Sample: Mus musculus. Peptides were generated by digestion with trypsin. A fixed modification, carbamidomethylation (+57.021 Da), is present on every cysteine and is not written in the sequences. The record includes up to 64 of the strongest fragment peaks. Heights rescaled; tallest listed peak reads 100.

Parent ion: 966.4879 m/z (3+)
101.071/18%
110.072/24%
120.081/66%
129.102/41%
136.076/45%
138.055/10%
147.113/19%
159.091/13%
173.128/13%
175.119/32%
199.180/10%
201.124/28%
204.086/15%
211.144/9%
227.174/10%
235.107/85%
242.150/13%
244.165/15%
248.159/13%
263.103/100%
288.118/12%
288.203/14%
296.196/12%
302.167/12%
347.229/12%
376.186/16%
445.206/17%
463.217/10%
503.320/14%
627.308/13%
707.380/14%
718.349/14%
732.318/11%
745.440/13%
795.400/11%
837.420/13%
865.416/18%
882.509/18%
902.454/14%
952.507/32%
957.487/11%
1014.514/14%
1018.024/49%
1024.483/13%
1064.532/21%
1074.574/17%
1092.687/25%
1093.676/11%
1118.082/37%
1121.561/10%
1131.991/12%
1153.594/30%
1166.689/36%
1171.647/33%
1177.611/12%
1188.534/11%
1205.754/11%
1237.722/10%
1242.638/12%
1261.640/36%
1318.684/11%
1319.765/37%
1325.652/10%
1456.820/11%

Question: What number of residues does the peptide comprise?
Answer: Length: 26 residues.

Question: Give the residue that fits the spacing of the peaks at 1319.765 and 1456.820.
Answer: The interval measures 137.055 and matches histidine (H), residue mass 137.059.

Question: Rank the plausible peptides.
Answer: DFLSEASIMGQFDHPNIIHLEGVVTK
Assignment confidence: 0.99

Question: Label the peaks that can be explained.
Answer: y1 at 147.11, y2 at 248.16, y3 at 347.23, y5 at 503.32, y7 at 745.44, y8 at 882.51, y12 at 1319.77, y13 at 1456.82, y17++ at 952.51, y18++ at 1018.02, y19++ at 1074.57, y20++ at 1118.08, y21++ at 1153.59, y23++ at 1261.64, b2 at 263.10, b3 at 376.19, b4 at 463.22, b24++ at 1325.65, y1-H2O at 129.10, b4-H2O at 445.21, b7-H2O at 732.32, a2 at 235.11, int(LS-CO) at 173.13, int(II-CO) at 199.18, int(LS) at 201.12, int(II) at 227.17, int(SEA) at 288.12, Q immonium at 101.07, H immonium at 110.07, F immonium at 120.08